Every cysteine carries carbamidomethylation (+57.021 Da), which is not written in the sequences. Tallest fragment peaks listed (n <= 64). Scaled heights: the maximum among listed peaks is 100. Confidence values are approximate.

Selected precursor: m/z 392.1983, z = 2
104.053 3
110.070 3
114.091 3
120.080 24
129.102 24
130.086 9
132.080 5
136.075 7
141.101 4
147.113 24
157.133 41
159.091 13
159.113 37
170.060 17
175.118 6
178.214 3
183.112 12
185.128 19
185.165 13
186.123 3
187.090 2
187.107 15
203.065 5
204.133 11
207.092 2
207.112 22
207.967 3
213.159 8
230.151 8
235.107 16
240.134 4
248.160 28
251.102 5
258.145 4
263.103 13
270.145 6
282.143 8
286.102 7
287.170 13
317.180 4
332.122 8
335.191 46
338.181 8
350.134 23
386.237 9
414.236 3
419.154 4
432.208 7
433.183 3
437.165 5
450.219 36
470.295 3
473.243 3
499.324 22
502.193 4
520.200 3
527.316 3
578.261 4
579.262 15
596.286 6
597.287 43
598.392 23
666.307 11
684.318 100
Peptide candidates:
1. VSFDSTK - 99%
PTMs: none; Elemental formula: C34H54N8O13; Matched intensity: 60%
Marked peaks:
684.32	y6
335.19	y3
597.29	y5
159.11	a2
450.22	y4
248.16	y2
147.11	y1
129.10	y1-18
120.08	Imm-F
350.13	int SFD
207.11	int SF-28
235.11	int SF
187.11	b2
263.10	int FD
666.31	y6-18
130.09	y1-17
230.15	y2-18
332.12	int SFD-18
432.21	y4-18
203.07	int DS
437.17	int SFDS
317.18	y3-18

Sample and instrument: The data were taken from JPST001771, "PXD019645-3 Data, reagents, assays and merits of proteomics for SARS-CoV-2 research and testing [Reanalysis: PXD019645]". Sample conditions: material: cells. Digestion of the proteins employed trypsin. Measured on Orbitrap Fusion Lumos.